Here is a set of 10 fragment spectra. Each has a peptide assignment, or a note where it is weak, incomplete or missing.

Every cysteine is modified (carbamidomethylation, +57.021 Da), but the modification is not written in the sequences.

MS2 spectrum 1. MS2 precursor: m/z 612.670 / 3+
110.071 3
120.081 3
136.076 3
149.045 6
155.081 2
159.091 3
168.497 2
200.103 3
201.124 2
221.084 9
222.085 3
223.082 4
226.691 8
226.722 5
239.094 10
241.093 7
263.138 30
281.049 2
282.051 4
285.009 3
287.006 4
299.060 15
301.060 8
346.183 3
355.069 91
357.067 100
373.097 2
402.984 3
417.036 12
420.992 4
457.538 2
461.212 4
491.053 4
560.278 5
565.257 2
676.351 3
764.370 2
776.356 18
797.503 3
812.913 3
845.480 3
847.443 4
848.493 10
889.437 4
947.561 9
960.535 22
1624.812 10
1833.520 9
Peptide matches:
1) VGLIHISQVISEVDGNR: 90%
Chemical formula: C79H134N24O26
Calculated mass: 1834.9901 Da
Explained intensity: 12%
Protein match: Cell division control protein 6 homolog (CDC6, Q99741)
Matched peaks: 346.183 is y3, 461.212 is y4, 560.278 is y5, 776.356 is y7, 889.437 is y8, 848.493 is b8, 947.561 is b9, 110.071 is imm(H)

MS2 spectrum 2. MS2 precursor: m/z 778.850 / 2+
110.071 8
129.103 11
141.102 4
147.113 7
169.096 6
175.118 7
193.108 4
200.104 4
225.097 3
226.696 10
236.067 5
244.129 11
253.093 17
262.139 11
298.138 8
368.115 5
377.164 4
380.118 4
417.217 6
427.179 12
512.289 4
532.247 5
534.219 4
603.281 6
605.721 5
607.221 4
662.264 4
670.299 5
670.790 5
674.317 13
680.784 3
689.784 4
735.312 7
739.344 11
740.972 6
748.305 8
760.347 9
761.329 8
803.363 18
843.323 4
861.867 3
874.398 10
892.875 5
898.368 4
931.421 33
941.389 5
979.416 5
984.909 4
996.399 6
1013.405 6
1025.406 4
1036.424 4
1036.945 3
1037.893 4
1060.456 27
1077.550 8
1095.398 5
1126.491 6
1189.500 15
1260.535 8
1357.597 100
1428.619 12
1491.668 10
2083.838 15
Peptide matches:
1) AGAPAEEGAEAADNQR: 99%
Chemical formula: C61H97N21O27
Calculated mass: 1555.6863 Da
Explained intensity: 52%
Protein match: Coiled-coil domain-containing protein 8 (CCDC8, Q9H0W5)
Matched peaks: 175.118 is y1, 417.217 is y3, 532.247 is y4, 603.281 is y5, 674.317 is y6, 803.363 is y7, 874.398 is y8, 931.421 is y9, 1060.456 is y10, 1189.500 is y11, 1260.535 is y12, 1357.597 is y13, 1428.619 is y14, 200.104 is b3, 670.299 is y13-H2O²⁺, 670.790 is y13-NH3²⁺, 141.102 is internal-AP-CO, 169.096 is internal-AP, 298.138 is internal-PAE, 427.179 is internal-PAEE

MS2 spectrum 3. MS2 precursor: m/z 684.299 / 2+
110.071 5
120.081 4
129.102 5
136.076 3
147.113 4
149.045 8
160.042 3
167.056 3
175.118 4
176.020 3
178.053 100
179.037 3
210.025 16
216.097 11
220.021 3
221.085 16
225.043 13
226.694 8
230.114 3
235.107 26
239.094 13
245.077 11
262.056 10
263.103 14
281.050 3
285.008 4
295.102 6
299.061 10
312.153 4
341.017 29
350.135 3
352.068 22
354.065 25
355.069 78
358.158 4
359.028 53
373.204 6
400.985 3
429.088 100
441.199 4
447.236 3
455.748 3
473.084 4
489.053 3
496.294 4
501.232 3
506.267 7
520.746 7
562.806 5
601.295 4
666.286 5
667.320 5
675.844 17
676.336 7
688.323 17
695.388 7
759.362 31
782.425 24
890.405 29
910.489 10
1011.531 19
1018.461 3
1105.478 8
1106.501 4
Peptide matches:
1) DFSQMASNNPEK: 99%
Chemical formula: C56H86N16O22S
Calculated mass: 1366.5823 Da
Explained intensity: 17%
Protein match: Arf-GAP with coiled-coil, ANK repeat and PH domain-containing protein 2 (ACAP2, Q15057)
Matched peaks: 147.113 is y1, 373.204 is y3, 601.295 is y5, 688.323 is y6, 759.362 is y7, 890.405 is y8, 1018.461 is y9, 263.103 is b2, 350.135 is b3, 129.102 is y1-H2O, 235.107 is a2, 120.081 is imm(F)

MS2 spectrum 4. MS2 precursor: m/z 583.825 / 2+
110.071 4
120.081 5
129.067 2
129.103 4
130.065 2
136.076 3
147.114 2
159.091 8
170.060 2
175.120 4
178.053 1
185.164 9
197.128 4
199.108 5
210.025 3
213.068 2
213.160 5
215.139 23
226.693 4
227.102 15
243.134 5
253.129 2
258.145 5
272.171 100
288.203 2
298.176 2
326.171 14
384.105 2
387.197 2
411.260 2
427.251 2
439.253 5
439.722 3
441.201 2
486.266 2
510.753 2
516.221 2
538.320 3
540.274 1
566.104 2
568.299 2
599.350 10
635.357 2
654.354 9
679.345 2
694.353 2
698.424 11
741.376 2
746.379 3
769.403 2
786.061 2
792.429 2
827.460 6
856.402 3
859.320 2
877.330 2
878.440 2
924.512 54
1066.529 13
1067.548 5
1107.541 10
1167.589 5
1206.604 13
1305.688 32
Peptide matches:
1) EIPEVLVDPR: 99%
Chemical formula: C52H87N13O17
Calculated mass: 1165.6343 Da
Explained intensity: 60%
Protein match: Serine/threonine-protein kinase PLK1 (PLK1, P53350)
Matched peaks: 175.120 is y1, 272.171 is y2, 387.197 is y3, 486.266 is y4, 599.350 is y5, 698.424 is y6, 827.460 is y7, 924.512 is y8, 243.134 is b2, 568.299 is b5, 215.139 is a2, 185.164 is internal-VL-CO, 199.108 is internal-PE-CO, 213.160 is internal-VL, 227.102 is internal-PE, 326.171 is internal-PEV, 439.253 is internal-IPEV, 538.320 is internal-PEVLV

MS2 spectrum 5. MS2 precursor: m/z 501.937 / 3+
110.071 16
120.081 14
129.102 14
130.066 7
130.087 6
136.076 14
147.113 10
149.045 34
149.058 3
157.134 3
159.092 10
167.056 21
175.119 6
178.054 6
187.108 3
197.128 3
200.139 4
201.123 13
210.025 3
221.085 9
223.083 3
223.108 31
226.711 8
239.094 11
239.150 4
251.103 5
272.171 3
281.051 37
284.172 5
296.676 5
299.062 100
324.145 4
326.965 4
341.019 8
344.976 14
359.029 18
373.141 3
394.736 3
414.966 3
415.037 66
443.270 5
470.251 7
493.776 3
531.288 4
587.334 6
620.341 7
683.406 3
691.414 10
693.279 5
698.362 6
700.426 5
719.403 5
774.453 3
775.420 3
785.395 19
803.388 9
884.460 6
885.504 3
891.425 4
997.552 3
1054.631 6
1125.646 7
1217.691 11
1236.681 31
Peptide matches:
1) SYQKLVSEVWHK: 99%
Chemical formula: C70H106N18O19
Calculated mass: 1502.7882 Da
Explained intensity: 30%
Protein match: Ubiquitin carboxyl-terminal hydrolase 20 (USP20, Q9Y2K6)
Matched peaks: 147.113 is y1, 284.172 is y2, 470.251 is y3, 698.362 is y5, 785.395 is y6, 884.460 is y7, 997.552 is y8, 1125.646 is y9, 251.103 is b2, 620.341 is b5, 719.403 is b6, 129.102 is y1-H2O, 130.087 is y1-NH3, 1236.681 is y10-NH3, 223.108 is a2, 691.414 is a6, 110.071 is imm(H), 136.076 is imm(Y), 159.092 is imm(W)

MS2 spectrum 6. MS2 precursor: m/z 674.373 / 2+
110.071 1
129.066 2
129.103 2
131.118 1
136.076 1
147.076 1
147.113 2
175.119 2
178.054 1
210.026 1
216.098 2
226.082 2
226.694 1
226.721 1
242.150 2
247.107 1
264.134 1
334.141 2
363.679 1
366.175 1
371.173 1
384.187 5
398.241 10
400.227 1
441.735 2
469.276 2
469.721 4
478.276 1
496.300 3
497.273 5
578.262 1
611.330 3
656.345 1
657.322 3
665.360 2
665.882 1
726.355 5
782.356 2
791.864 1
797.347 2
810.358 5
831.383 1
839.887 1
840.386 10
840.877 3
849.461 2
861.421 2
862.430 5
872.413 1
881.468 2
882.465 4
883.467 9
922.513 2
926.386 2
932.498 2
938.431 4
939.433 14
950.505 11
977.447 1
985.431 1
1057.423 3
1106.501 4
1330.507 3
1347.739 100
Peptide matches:
1) RPAGPELQTPPGK: 90%
Chemical formula: C59H98N18O18
Calculated mass: 1346.7306 Da
Explained intensity: 47%
Protein match: Inner nuclear membrane protein Man1 (LEMD3, Q9Y2U8)
Matched peaks: 147.113 is y1, 398.241 is y4, 849.461 is b8, 950.505 is b9, 129.103 is y1-H2O, 932.498 is b9-H2O, 922.513 is a9, 665.360 is prec-H2O²⁺, 1347.739 is prec

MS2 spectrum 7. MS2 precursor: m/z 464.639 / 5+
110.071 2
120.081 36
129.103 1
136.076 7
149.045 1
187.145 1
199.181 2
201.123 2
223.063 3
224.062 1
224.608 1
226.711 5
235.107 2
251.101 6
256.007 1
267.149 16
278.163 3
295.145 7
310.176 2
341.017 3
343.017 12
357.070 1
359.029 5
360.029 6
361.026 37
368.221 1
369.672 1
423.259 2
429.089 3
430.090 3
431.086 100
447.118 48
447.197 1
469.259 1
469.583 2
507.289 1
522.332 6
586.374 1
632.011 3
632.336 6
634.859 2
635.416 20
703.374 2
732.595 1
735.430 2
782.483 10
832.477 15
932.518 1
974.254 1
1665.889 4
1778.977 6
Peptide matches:
1) FDYDLFLHLEGHPPVNHLR: 90%
Chemical formula: C109H155N29O28
Calculated mass: 2318.1596 Da
Explained intensity: 21%
Protein match: Protein AF-9 (MLLT3, P42568)
Matched peaks: 735.430 is y6, 368.221 is y6²⁺, 832.477 is y7, 278.163 is y7³⁺, 634.859 is y11²⁺, 703.374 is y12²⁺, 469.259 is y12³⁺, 1665.889 is y14, 1778.977 is y15, 632.011 is y16³⁺, 235.107 is a2, 110.071 is imm(H), 120.081 is imm(F), 136.076 is imm(Y)

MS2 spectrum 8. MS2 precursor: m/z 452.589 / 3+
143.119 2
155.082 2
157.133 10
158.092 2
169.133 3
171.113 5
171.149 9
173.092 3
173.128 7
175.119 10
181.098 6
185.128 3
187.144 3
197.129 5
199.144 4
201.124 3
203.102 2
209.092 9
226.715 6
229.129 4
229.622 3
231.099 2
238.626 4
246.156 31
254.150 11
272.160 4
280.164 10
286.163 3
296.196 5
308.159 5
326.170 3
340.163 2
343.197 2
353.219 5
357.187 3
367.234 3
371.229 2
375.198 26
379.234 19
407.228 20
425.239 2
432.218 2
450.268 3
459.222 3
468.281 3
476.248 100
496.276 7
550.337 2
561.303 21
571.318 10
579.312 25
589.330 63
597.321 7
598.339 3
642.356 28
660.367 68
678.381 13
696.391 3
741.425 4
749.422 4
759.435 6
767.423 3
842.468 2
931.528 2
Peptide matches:
1) EPVVATVALTEAR: 99%
Chemical formula: C59H102N16O20
Calculated mass: 1354.7456 Da
Explained intensity: 87%
Protein match: Ubiquitin carboxyl-terminal hydrolase 20 (USP20, Q9Y2K6)
Matched peaks: 175.119 is y1, 246.156 is y2, 375.198 is y3, 476.248 is y4, 238.626 is y4²⁺, 589.330 is y5, 660.367 is y6, 759.435 is y7, 931.528 is y9, 326.170 is b3, 425.239 is b4, 496.276 is b5, 597.321 is b6, 696.391 is b7, 767.423 is b8, 158.092 is y1-NH3, 229.129 is y2-NH3, 357.187 is y3-H2O, 459.222 is y4-NH3, 229.622 is y4-H2O²⁺, 571.318 is y5-H2O, 286.163 is y5-H2O²⁺, 642.356 is y6-H2O, 741.425 is y7-H2O, 842.468 is y8-H2O, 209.092 is b2-H2O, 308.159 is b3-H2O, 407.228 is b4-H2O, 579.312 is b6-H2O, 678.381 is b7-H2O, 749.422 is b8-H2O, 468.281 is a5, 143.119 is internal-VA-CO, 155.082 is internal-AT-H2O, 157.133 is internal-AL-CO, 169.133 is internal-PV-CO, 171.113 is internal-VA, 171.149 is internal-VV-CO, 173.092 is internal-AT, 173.128 is internal-TV-CO, 185.128 is internal-AL, 197.129 is internal-PV, 199.144 is internal-VV, 201.124 is internal-TV, 203.102 is internal-TE-CO, 231.099 is internal-TE, 254.150 is internal-VAT-H2O, 272.160 is internal-VAT, 296.196 is internal-PVV, 343.197 is internal-ATVA, 367.234 is internal-PVVA, 371.229 is internal-VVAT

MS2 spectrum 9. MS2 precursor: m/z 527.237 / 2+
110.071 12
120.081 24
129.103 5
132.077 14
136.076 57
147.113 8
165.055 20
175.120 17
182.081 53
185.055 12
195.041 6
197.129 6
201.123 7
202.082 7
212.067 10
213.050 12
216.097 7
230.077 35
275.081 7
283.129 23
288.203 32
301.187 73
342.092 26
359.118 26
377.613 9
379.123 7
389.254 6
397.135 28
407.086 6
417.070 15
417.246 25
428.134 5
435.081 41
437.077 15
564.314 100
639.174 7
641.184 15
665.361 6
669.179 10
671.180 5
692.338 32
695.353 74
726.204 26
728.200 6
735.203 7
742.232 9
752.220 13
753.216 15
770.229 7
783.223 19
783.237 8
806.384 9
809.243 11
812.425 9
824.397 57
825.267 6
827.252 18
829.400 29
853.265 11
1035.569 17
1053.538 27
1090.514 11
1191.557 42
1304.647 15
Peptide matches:
1) DNEMFEIR: 99%
Chemical formula: C44H68N12O16S
Calculated mass: 1052.4597 Da
Explained intensity: 36%
Protein match: Neuralized-like protein 4 (NEURL4, Q96JN8)
Matched peaks: 175.120 is y1, 288.203 is y2, 417.246 is y3, 564.314 is y4, 695.353 is y5, 824.397 is y6, 230.077 is b2, 359.118 is b3, 806.384 is y6-H2O, 212.067 is b2-H2O, 213.050 is b2-NH3, 342.092 is b3-NH3, 202.082 is a2, 120.081 is imm(F)

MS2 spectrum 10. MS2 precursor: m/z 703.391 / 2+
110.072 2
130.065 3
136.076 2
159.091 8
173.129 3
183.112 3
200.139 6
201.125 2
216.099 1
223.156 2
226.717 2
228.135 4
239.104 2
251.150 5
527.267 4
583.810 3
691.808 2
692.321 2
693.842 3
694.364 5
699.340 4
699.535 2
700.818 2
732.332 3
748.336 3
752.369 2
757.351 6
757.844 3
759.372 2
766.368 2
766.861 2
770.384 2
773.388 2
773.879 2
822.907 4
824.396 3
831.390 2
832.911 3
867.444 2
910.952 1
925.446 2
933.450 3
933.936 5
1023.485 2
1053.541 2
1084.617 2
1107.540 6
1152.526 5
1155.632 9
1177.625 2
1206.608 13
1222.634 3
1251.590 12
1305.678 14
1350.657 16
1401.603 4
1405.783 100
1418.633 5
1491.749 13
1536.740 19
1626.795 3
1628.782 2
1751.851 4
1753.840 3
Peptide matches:
1) HLAGLAELLPESR: 60%
Matched peaks: 1084.617 is y10, 1155.632 is y11, 251.150 is b2, 223.156 is a2, 1405.783 is prec, 110.072 is imm(H)

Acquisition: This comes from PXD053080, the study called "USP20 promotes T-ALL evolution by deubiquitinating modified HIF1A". Material from Homo sapiens was analysed. Digested with trypsin. Spectrometer: Orbitrap Exploris 480. Fragment m/z values are singly charged equivalents where a charge could be assigned, and as recorded otherwise.